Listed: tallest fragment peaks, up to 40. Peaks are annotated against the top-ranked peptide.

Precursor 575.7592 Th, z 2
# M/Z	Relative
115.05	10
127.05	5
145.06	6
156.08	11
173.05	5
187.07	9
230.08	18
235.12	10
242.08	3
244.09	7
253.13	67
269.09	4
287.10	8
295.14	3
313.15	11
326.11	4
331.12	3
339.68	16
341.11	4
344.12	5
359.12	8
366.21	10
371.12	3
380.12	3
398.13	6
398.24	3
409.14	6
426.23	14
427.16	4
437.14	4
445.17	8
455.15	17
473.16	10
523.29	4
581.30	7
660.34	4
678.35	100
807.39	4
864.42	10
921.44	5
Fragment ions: y1 = 156.08 | y2 = 253.13 | y3 = 366.21 | y5 = 581.30 | y6 = 678.35 | y6^2 = 339.68 | y7 = 807.39 | y8 = 864.42 | y9 = 921.44 | b2 = 115.05 | b3 = 230.08 | b4 = 287.10 | b5 = 344.12 | b6 = 473.16 | y2-H2O = 235.12 | y6-H2O = 660.34 | b4-H2O = 269.09 | b5-H2O = 326.11 | b6-H2O = 455.15 | a6 = 445.17 | internal-GD-CO = 145.06 | internal-GD = 173.05 | internal-GE = 187.07 | internal-GGE = 244.09 | internal-PSQ-H2O = 295.14 | internal-PSQ = 313.15 | internal-DGGE = 359.12 | internal-PSQL = 426.23 | internal-PSQLP = 523.29
Suggested sequence: GGDGGEPSQLPH (confident, 99%)
Modified residues: none
Calculated mass: 1149.5051 Da
Intensity explained: 90%
Bond coverage: 9 of 11
Taxon: Homo sapiens
Observed mass: 1149.504 Da
Residues whose order the peaks leave open: S8-Q9

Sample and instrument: Derived from Homo sapiens. Precursors were fragmented using HCD.